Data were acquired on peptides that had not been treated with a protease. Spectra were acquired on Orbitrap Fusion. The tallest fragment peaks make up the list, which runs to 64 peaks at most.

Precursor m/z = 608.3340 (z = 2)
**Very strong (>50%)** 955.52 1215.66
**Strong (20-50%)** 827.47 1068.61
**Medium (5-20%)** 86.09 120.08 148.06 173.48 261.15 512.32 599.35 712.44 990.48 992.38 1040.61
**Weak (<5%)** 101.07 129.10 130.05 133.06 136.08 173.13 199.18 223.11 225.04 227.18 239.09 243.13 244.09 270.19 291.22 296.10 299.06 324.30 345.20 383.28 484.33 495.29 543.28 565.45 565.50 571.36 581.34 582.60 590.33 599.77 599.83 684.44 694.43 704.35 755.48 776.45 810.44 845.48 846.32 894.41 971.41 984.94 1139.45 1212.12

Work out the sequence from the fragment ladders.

For the precursor at m/z 608.3340 in charge state 2+, the neutral mass is 1214.653 Da.

We read the y series from the C-terminus, starting from water plus a proton (19.018):
y1 148.06: +129.04 = E
y2 261.15: +113.09 = L/I
y(n) 704.35: +443.20 = residues left unassigned
The last y ion falls 511.31 short of MH+, which corresponds to residues left unassigned

b ladder, starting at 1.007 for a proton, read from the N-terminus:
b2 270.19: +269.18 = a gap (could be L/I + R, in either order)
b3 383.28: +113.09 = L/I
b4 512.32: +129.04 = E
b5 599.35: +87.03 = S
b6 712.44: +113.09 = L/I
b7 827.47: +115.03 = D
b8 955.52: +128.05 = Q
b9 1068.61: +113.09 = L/I
Step from the final b ion to the whole peptide (MH+ - H2O): 129.04 = E

From these steps alone: {269.18}LESLDQLE. Each L may be isoleucine.

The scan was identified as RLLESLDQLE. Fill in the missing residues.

269.18 Da is RL, whose residues add up to 269.185.
Its calculated mass is 1214.651 Da, and the precursor gives 1214.653.

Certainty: secure
Labelled peaks:
- 1215.66: precursor
- 955.52: b8
- 1068.61: b9
- 827.47: b7
- 86.09: imm L/I
- 712.44: b6
- 261.15: y2
- 148.06: y1
- 1040.61: a9
- 512.32: b4
- 599.35: b5
- 684.44: a6
- 599.83: precursor-NH3^2
- 581.34: b5-H2O
- 199.18: internal LL-CO
- 383.28: b3
- 810.44: b7-NH3
- 130.05: y1-H2O
- 704.35: y6
- 484.33: a4
- 571.36: a5
- 244.09: internal DQ
- 495.29: b4-NH3
- 694.43: b6-H2O
- 270.19: b2
- 101.07: imm Q
- 227.18: internal LL
- 243.13: y2-H2O